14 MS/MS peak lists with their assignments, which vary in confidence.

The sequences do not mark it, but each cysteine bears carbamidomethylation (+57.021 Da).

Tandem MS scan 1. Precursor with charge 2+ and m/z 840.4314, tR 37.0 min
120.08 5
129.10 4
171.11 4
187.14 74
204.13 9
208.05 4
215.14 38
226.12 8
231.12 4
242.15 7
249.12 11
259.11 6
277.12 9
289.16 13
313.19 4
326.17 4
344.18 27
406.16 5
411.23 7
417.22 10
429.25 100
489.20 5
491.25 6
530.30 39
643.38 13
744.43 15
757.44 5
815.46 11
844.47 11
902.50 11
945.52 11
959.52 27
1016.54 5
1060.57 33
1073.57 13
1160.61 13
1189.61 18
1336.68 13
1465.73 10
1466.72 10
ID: TIEFETGSATLTPQGK - very high
Chemical formula: C73H118N18O27 | Intensity explained: 82% | Order not shown by the fragments: T1-I2, P13-Q14, G15-K16
Fragment matches: y4 (429.25), a2 (187.14), y5 (530.30), b2 (215.14), y11 (1060.57), b3 (344.18), y10 (959.52), y12 (1189.61), y7 (744.43), y6 (643.38), y13 (1336.68), y8 (815.46), int EF-28 (249.12), y9 (902.50), y14 M+1 (1466.72), y14 (1465.73), int EF (277.12), y2 (204.13), int PQ (226.12), y4-18 (411.23), b4 (491.25), int EF-18 (259.11), int EFE (406.16), imm. F (120.08), b3-18 (326.17), y1-18 (129.10)

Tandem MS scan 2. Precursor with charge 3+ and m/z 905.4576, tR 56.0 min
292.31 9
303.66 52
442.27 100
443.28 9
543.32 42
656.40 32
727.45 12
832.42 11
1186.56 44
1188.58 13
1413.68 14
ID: AIADGYQLLNELGAVDDDNALTPLGR - high
Chemical formula: C117H188N32O42 | Intensity explained: 79% | Order not shown by the fragments: A1-L8, L9-E11, G13-V15, D16-N19, P23-R26
Fragment matches: y4 (442.27), y11 (1186.56), y5 (543.32), y6 (656.40), y14 (1413.68), b11 (1188.58), y7 (727.45), b8 (832.42)

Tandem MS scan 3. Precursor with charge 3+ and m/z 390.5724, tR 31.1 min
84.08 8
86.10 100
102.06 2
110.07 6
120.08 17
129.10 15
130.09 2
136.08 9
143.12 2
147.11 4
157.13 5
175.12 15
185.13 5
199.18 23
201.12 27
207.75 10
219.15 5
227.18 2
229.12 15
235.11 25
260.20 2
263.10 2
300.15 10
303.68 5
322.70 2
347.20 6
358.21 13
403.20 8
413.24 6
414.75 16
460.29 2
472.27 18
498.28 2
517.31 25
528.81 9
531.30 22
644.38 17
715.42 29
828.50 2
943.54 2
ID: LLDALEARLR - very high
Chemical formula: C51H92N16O15 | Intensity explained: 56% | Order not shown by the fragments: E6-L9
Fragment matches: imm. L/I (86.10), int LD-28 (201.12), a2 (199.18), y8^2 (472.27), y5 (644.38), y7^2 (414.75), y1 (175.12), int LD (229.12), int LDA (300.15), y9^2 (528.81), b4 (413.24), int AL-28 (157.13), int AL (185.13), y7 (828.50), y5^2 (322.70), y8 (943.54), b2 (227.18), imm. E (102.06)

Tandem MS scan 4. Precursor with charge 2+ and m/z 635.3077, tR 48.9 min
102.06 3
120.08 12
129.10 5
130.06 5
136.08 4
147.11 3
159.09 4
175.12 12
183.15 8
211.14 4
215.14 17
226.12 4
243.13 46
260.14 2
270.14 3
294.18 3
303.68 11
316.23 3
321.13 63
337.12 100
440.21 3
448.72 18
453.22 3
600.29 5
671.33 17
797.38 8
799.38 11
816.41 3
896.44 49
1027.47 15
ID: IEMPQAFFMR - very high
Chemical formula: C58H88N14O14S2 | Intensity explained: 48% | Order not shown by the fragments: I1-E2, F8-M9
Fragment matches: y7 (896.44), b2 (243.13), y7^2 (448.72), a2 (215.14), y5 (671.33), y8 (1027.47), imm. F (120.08), y1 (175.12), y6 (799.38), y4 (600.29), int PQ (226.12), y7-17^2 (440.21), y3 (453.22), imm. E (102.06)

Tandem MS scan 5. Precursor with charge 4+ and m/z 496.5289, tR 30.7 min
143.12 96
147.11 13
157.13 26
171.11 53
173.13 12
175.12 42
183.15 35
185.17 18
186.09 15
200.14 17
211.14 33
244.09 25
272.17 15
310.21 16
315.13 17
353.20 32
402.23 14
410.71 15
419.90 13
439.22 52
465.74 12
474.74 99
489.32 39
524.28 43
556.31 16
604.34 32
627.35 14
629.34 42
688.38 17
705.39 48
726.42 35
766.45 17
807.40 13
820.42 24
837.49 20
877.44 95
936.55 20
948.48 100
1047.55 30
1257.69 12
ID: VANEAKIPLVAGDTDSVKR - very high
Chemical formula: C85H147N25O29 | Intensity explained: 85% | Order not shown by the fragments: V1-A2, N3-I7, P8-L9, S16-K18
Fragment matches: y9 (948.48), y9^2 (474.74), a2 (143.12), y8 (877.44), b2 (171.11), y8^2 (439.22), y6 (705.39), y10^2 (524.28), y1 (175.12), y12^2 (629.34), y4 (489.32), int IP-28 (183.15), b7 (726.42), int IP (211.14), y6^2 (353.20), y5 (604.34), y10 (1047.55), int NE (244.09), y7 (820.42), b9 (936.55), int AK (200.14), int ANE (315.13), int PLV (310.21), y7^2 (410.71), int AN (186.09), y12^3 (419.90), y12 (1257.69), y9-18^2 (465.74)

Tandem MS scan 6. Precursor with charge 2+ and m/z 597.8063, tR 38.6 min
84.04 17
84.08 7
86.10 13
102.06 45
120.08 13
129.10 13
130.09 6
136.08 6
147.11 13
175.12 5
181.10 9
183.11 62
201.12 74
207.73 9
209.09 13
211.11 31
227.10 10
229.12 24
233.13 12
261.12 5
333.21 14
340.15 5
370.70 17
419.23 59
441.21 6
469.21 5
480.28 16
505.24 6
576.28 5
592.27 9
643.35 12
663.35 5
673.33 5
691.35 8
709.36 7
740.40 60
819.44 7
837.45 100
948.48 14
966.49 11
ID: EVEPPYFSVK - very high
Chemical formula: C57H83N11O17 | Intensity explained: 83% | Order not shown by the fragments: E1-V2, S8-V9
Fragment matches: y7 (837.45), a2 (201.12), y6 (740.40), y7^2 (419.23), a1 (102.06), b2-18 (211.11), b2 (229.12), y6^2 (370.70), imm. E-18 (84.04), y4 (480.28), y8-18 (948.48), y3 (333.21), imm. F (120.08), y1 (147.11), y1-18 (129.10), int EP-18 (209.09), y5 (643.35), int PY-28 (233.13), y8 (966.49), int EP (227.10), int PPYFS (592.27), int PPYFSV (691.35), imm. K-17 (84.08), y7-18 (819.44), y1-17 (130.09), imm. Y (136.08), int PPYF (505.24), int PY (261.12), b3-18 (340.15)

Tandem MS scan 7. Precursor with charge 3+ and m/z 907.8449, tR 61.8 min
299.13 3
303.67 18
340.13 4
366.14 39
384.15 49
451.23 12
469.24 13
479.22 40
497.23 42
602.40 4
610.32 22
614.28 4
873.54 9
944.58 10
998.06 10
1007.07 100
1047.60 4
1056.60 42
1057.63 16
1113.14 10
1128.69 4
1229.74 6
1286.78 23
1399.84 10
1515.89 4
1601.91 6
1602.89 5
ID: [Gln->pyro-Glu]-QGNTLIVPSNLSDLGTAIASALSIVKR - high
Chemical formula: C119H205N33O39 | Intensity explained: 89% | Order not shown by the fragments: Q1-T4, P8-L11, S12-D13, A17-I18, S20-L22, S23-R27
Fragment matches: y20^2 (1007.07), b4 (384.15), y21^2 (1056.60), b5 (497.23), b5-18 (479.22), b4-18 (366.14), y13 (1286.78), b6 (610.32), a5 (469.24), y20-18^2 (998.06), y14 (1399.84), y22^2 (1113.14), y9 (944.58), y8 (873.54), y12 (1229.74), y16 (1601.91), int PSNLSD (614.28), y5 (602.40), y11 (1128.69), y21-18^2 (1047.60), int PSN (299.13)

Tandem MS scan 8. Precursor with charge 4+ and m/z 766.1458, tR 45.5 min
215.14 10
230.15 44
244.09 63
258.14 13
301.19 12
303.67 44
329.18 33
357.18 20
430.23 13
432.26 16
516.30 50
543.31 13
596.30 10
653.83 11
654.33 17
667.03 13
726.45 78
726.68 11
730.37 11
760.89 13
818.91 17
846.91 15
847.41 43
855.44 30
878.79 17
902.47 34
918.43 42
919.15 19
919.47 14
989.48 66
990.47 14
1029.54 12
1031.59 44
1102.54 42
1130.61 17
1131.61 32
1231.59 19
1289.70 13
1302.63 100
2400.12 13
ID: AGDIAAAVGLKEATTGDTLCDPAHPIVLER - high
Chemical formula: C131H217N37O45S | Intensity explained: 39% | Order not shown by the fragments: A1-D3, A6-T15, G16-D17, T18-L19, C20-D21, P22-A23, P25-I26, V27-R30
Fragment matches: y6 (726.45), b3 (244.09), y4 (516.30), y9 (1031.59), y26^3 (902.47), a4 (329.18), b4 (357.18), y11^2 M+1 (654.33), y25^3 (878.79), y7^2 (432.26), y15^2 (846.91), int KEAT (430.23), y13^2 (760.89), y11^2 (653.83)

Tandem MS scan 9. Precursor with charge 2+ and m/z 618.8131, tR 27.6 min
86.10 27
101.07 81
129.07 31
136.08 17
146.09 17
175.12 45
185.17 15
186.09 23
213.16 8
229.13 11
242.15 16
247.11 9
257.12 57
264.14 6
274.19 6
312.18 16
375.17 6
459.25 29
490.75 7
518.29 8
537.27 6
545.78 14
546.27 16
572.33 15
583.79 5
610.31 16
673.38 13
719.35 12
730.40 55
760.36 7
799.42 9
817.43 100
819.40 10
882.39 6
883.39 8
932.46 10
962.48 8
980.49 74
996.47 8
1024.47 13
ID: LVAAYESNDVR - very high
Chemical formula: C53H85N15O19 | Intensity explained: 21% | Order not shown by the fragments: L1-V2, E6-D9
Fragment matches: y1 (175.12), imm. L/I (86.10), imm. Y (136.08), precursor-17^2 (610.31), int VAA (242.15), a2 (185.17), y9 (1024.47), b5 (518.29), b2 (213.16), y7 (882.39), y2 (274.19)

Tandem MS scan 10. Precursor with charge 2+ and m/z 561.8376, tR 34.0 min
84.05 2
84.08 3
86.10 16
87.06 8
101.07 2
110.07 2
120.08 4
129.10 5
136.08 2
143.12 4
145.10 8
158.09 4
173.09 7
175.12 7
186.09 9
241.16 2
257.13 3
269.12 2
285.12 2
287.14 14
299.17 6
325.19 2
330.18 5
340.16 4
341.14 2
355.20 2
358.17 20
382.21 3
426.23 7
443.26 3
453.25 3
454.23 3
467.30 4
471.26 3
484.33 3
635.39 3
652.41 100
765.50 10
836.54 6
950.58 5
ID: TANALPAPLVR - very high
Chemical formula: C50H87N15O14 | Intensity explained: 86% | Order not shown by the fragments: T1-A2, P6-A7, P8-V10
Fragment matches: y6 (652.41), b4 (358.17), imm. L/I (86.10), b3 (287.14), y7 (765.50), int AN (186.09), imm. N (87.06), a2 (145.10), b2 (173.09), y1 (175.12), y8 (836.54), int NAL (299.17), y9 (950.58), a4 (330.18), b4-18 (340.16), y1-17 (158.09), y4-17 (467.30), int ANA (257.13), y4 (484.33), b5 (471.26), y6-17 (635.39), a5 (443.26), b5-18 (453.25), b5-17 (454.23), b4-17 (341.14), b3-18 (269.12)

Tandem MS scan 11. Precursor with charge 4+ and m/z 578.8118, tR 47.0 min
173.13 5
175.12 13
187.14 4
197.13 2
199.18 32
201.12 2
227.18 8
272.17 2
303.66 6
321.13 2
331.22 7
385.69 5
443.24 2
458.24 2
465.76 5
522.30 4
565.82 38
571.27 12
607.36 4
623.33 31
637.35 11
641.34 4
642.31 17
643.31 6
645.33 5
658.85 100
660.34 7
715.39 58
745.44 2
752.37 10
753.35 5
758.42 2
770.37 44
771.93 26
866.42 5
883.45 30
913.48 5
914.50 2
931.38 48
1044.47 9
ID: KPETDAQLIADSITQQLERR - very high
Chemical formula: C97H166N30O35 | Intensity explained: 78% | Order not shown by the fragments: K1-D5, T14-E18
Fragment matches: y11^2 (658.85), y12^2 (715.39), b7 (770.37), y9^2 (565.82), int LI-28 (199.18), y10^2 (623.33), b8 (883.45), y13^2 (771.93), b6 (642.31), y1 (175.12), b5 (571.27), int LI (227.18), y2 (331.22), int SI-28 (173.13), y7-17 (913.48), y7^2 (465.76), b8-17 (866.42), b7^2 (385.69), b7-17 (753.35), y8^2 (522.30), int SI (201.12), y3-17 (443.24)

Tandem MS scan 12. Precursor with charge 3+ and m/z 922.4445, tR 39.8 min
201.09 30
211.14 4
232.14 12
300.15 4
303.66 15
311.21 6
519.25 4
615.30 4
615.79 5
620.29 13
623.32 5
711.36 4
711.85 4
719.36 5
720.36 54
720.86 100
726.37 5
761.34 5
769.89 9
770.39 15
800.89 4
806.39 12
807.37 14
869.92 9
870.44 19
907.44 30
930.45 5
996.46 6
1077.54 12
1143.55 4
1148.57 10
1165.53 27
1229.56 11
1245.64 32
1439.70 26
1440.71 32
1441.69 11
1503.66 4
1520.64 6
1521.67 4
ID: GEATERYPFNPNGSPAGITSVTTADGR - high
Chemical formula: C117H181N35O43 | Intensity explained: 33% | Order not shown by the fragments: G1-Y7, P8-N10, P11-S14, G17-I18, T23-D25, G26-R27
Fragment matches: y13 (1245.64), y9 (907.44), b10 (1165.53), b7 (807.37), y6 (620.29), y8 (806.39), y11 (1077.54), y2 (232.14), y12 (1148.57), b14 (1520.64), y13^2 (623.32), y7 (719.36), b14-17 (1503.66), y17^2 (800.89), y5 (519.25)

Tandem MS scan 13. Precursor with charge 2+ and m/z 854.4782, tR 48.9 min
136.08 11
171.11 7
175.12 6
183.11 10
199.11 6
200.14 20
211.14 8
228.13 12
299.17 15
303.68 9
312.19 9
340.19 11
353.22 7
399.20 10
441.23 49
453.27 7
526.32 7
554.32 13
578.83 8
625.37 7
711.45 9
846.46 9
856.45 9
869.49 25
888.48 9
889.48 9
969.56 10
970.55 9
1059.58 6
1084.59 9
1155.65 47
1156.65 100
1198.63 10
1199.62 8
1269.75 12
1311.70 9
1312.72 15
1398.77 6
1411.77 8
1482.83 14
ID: QVAVLDNPFVLLHDK - low; else LLADIEQLEHKSRR - very low
Fragment matches (top candidate): a2 (200.14), b3 (299.17), b2 (228.13), y3 (399.20), y5 (625.37)

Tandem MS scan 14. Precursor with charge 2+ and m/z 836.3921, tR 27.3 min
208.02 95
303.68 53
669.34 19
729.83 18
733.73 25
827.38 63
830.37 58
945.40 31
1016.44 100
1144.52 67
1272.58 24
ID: ENGVQKADFNSYGSR - high
Chemical formula: C70H106N22O26 | Intensity explained: 62% | Order not shown by the fragments: E1-V4, F9-R15
Fragment matches: y9 (1016.44), y10 (1144.52), precursor-18^2 (827.38), y7 (830.37), y8 (945.40), y11 (1272.58)

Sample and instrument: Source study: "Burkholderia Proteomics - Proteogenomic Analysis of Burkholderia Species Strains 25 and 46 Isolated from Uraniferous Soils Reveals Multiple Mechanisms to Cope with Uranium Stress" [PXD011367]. The sample derives from Burkholderia sp. H5.7(2011). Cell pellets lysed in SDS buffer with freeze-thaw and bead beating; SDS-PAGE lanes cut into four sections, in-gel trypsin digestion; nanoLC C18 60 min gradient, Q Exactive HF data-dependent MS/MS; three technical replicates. Sample conditions: strain: SRS-46; genome: SAMN08567954; material: cells; treatment: uranyl nitrate; dose: 1000 µM uranium; time: 1 day; medium: 4 M medium with 0.04% yeast extract. Cleavage enzyme: trypsin.